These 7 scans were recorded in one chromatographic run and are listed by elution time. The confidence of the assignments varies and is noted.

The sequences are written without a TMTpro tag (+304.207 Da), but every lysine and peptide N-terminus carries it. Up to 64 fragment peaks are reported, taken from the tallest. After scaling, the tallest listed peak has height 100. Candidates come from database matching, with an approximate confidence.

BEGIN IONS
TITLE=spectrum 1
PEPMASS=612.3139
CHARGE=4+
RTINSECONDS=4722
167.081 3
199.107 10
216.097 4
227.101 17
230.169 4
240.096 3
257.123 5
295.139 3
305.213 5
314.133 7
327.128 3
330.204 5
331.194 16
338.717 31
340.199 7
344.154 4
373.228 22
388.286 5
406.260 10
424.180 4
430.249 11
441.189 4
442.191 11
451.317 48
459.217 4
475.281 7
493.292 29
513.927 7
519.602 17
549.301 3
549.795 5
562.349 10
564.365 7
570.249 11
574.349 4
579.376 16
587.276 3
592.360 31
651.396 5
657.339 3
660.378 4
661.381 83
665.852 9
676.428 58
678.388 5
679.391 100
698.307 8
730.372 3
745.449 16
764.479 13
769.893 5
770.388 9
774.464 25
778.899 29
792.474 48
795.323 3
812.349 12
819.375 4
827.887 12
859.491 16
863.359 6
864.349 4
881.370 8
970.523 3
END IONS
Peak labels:
y1 451.32
y2 579.38
y3 676.43
y3^2 338.72
y11^2 827.89
b1 406.26
b2 493.29
b3 592.36
b4 679.39
b5 792.47
y2-NH3 562.35
y3-NH3^2 330.20
y4-H3PO4 745.45
y4-H3PO4^2 373.23
y5-H3PO4 859.49
y5-H3PO4^2 430.25
y9-H3PO4^2 665.85
y10-H3PO4^2 730.37
y11-H3PO4^2 778.90
y11-NH3^2 819.38
b2-H2O 475.28
b3-H2O 574.35
b4-H2O 661.38
b5-H2O 774.46
a3 564.37
a4 651.40
a5 764.48
PE-CO internal 199.11
SQ internal 216.10
PE internal 227.10
QQ internal 257.12
PES internal 314.13
SQQ internal 344.15
PESQ internal 442.19
PESQQ internal 570.25
PESQQQ internal 698.31
whole tag 305.21
First choice: TSVSLPESQQQNS(ph)PQK
Conf.: very high, 99%
Could also be: none
Mass error: -5.4 ppm | Intensity explained: 82% | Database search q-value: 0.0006

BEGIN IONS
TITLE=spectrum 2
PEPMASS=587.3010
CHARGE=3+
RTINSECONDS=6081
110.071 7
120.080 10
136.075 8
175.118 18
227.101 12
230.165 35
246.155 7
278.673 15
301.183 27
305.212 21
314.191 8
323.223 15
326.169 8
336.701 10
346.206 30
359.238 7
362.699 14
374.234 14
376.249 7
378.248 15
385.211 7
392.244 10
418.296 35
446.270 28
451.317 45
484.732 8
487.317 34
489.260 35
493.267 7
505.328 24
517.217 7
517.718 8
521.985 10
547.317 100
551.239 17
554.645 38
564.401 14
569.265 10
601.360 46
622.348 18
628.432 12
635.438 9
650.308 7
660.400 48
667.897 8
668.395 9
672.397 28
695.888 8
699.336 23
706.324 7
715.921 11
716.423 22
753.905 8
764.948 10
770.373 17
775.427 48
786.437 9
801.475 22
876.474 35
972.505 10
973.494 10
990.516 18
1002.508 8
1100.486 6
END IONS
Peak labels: nothing assigned
First choice: not identified

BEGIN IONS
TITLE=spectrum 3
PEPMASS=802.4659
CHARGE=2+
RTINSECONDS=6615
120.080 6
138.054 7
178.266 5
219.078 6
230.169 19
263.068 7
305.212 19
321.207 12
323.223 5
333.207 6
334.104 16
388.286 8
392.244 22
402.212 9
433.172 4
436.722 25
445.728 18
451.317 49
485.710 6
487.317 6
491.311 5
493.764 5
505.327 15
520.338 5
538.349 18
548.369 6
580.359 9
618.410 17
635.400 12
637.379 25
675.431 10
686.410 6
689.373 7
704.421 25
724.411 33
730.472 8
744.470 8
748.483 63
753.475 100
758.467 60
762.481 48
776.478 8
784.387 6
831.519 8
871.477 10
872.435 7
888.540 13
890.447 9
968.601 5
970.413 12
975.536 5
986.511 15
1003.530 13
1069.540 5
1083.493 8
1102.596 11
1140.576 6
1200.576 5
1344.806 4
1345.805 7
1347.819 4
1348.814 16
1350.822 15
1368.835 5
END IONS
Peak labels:
y1 451.32
y2 538.35
y4 748.48
y6 986.51
y6^2 493.76
b1 392.24
b2 505.33
b3 618.41
b4 675.43
y2-H2O 520.34
y4-H2O 730.47
y5-H3PO4 831.52
y6-H3PO4 888.54
b2-H2O 487.32
b5-H3PO4 758.47
b7-H3PO4 968.60
precursor-H3PO4^2 753.48
whole tag 305.21
First choice: SILGT(ph)PLSK
Conf.: very high, 98%
Could also be: none
Mass error: -4.4 ppm | Intensity explained: 47% | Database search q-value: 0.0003

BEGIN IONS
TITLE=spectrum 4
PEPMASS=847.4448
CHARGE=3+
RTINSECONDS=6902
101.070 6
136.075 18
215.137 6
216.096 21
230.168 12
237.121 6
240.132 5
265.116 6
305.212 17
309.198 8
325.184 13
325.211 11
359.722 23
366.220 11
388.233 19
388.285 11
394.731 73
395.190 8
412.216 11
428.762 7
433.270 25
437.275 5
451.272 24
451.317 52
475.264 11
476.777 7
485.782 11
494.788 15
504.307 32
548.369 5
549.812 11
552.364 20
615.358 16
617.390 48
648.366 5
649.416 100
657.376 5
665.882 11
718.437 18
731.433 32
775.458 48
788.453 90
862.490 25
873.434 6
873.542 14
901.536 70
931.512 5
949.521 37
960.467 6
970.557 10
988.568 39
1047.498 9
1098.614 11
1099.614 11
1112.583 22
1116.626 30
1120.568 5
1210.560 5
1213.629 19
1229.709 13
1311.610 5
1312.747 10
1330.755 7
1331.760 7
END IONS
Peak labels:
y1 451.32
y2 552.36
y3 649.42
y3^2 325.21
y5 873.43
y6 960.47
y7 1047.50
y8 1210.56
y9 1311.61
b1 433.27
b2 504.31
b3 617.39
b4 731.43
b5 788.45
b6 901.54
b7 988.57
b8 1116.63
b9 1229.71
b10 1330.76
y4-H3PO4 718.44
y4-H3PO4^2 359.72
y5-H3PO4 775.46
y5-H3PO4^2 388.23
y6-H3PO4 862.49
y7-H3PO4 949.52
y7-H3PO4^2 475.26
y8-H3PO4 1112.58
y9-H3PO4 1213.63
b7-H2O 970.56
b8-H2O 1098.61
b10-H2O 1312.75
a6 873.54
LT internal 215.14
SQ internal 216.10
TY-CO internal 237.12
TY internal 265.12
imm Q 101.07
imm Y 136.08
whole tag 305.21
b8-H2O M+1 1099.61
b10 M+1 1331.76
First choice: QALNGLSQLTYSSGS(ph)PTK
Conf.: very high, 99%
Could also be: none
Mass error: -2.1 ppm | Intensity explained: 77% | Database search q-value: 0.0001

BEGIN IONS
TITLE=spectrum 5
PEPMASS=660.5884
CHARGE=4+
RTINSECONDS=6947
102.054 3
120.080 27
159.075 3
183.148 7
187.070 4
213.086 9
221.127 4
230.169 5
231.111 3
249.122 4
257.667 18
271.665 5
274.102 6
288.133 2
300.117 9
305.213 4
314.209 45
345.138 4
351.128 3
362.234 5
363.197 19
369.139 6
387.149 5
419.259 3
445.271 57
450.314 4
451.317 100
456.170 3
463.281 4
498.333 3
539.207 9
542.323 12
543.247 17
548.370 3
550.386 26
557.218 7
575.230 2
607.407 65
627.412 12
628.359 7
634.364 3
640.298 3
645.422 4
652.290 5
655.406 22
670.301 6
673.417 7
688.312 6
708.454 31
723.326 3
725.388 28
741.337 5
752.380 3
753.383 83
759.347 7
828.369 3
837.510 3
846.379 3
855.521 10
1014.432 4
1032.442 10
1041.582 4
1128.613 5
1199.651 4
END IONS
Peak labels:
y1 451.32
y2 550.39
y3 607.41
y4 708.45
y5 855.52
y7 1041.58
y8 1128.61
y9 1199.65
b1 362.23
b2 543.25
b3 640.30
b4 753.38
y5-H2O 837.51
y5-H2O^2 419.26
b2-H3PO4 445.27
b3-H3PO4 542.32
b4-H3PO4 655.41
a4 725.39
AS internal 159.08
GE internal 187.07
PD internal 213.09
FT-CO internal 221.13
FT-H2O internal 231.11
FT internal 249.12
SGE internal 274.10
PDS internal 300.12
ASGE internal 345.14
PDSS internal 387.15
PDSSST internal 575.23
imm E 102.05
imm F 120.08
whole tag 305.21
First choice: GT(ph)PIPDSSSTLASGEFTGVK
Conf.: very high, 99%
Could also be: none
Mass error: -5.4 ppm | Intensity explained: 71% | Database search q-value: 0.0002

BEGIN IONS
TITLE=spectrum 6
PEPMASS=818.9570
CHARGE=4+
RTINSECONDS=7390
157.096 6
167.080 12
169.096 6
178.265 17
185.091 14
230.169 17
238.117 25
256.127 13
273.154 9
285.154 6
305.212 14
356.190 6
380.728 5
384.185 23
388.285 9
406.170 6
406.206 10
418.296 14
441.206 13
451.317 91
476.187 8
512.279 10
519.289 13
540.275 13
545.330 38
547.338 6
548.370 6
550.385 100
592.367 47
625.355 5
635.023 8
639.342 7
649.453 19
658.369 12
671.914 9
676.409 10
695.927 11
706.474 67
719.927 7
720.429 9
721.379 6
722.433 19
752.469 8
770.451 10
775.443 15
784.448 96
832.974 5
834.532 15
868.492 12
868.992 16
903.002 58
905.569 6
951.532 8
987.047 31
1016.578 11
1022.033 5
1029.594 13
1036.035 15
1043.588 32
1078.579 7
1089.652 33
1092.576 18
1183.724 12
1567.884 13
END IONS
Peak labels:
y1 451.32
y2 550.39
y3 649.45
y4 706.47
y5 834.53
y6 905.57
y8 1089.65
y8^2 545.33
b1 418.30
b2 547.34
b5 1183.72
b5^2 592.37
b7^2 676.41
b8^2 719.93
b9 1567.88
b9^2 784.45
b10^2 832.97
b11^2 868.49
b14^2 1036.04
b15^2 1092.58
y12-H3PO4^2 720.43
y15-H3PO4^2 868.99
b9-H2O^2 775.44
b12-H3PO4^2 903.00
b13-H3PO4^2 951.53
b14-H3PO4^2 987.05
b15-H3PO4^2 1043.59
GV internal 157.10
PS-H2O internal 167.08
PA internal 169.10
PS internal 185.09
PAS-H2O internal 238.12
PAS internal 256.13
QGV internal 285.15
AQGV internal 356.19
PSAQ internal 384.19
PSAQG internal 441.21
PSAQGV internal 540.28
whole tag 305.21
First choice: LEFGKPASEPAS(ph)PALPSAQGVVK
Conf.: very high, 99%
Could also be: none
Mass error: -1.5 ppm | Intensity explained: 80% | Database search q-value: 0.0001

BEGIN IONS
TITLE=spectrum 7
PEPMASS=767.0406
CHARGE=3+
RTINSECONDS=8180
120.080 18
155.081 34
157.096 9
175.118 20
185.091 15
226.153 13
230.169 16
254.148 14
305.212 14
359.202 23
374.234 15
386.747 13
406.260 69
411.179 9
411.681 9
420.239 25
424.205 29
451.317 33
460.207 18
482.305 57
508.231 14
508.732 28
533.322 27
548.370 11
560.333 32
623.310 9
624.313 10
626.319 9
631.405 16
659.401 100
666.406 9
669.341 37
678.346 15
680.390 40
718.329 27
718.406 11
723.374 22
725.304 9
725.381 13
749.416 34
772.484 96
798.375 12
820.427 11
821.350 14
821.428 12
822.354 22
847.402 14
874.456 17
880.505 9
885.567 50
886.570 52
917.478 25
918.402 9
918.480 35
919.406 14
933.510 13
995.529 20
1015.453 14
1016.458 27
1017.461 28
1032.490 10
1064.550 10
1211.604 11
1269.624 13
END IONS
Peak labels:
y1 175.12
y4 482.31
y7 847.40
y7^2 424.21
b1 420.24
b2 533.32
b3 680.39
b5 880.51
b6 995.53
b8 1211.60
y9-H3PO4 933.51
b4-H2O 749.42
b7-H2O 1064.55
imm F 120.08
whole tag 305.21
First choice: DLFSLDSEGPSPTS(ph)PPLR
Conf.: high, 95%
Could also be: none
Mass error: -4.6 ppm | Intensity explained: 23%

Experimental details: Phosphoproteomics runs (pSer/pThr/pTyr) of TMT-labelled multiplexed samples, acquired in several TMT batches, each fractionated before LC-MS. TMT-labelled peptides enriched for phosphopeptides (pS/pT/pY), fractionated, analysed by LC-MS with a 180 min gradient. Sample details: fraction: 7. The sample was digested using trypsin. Ions fragmented via HCD.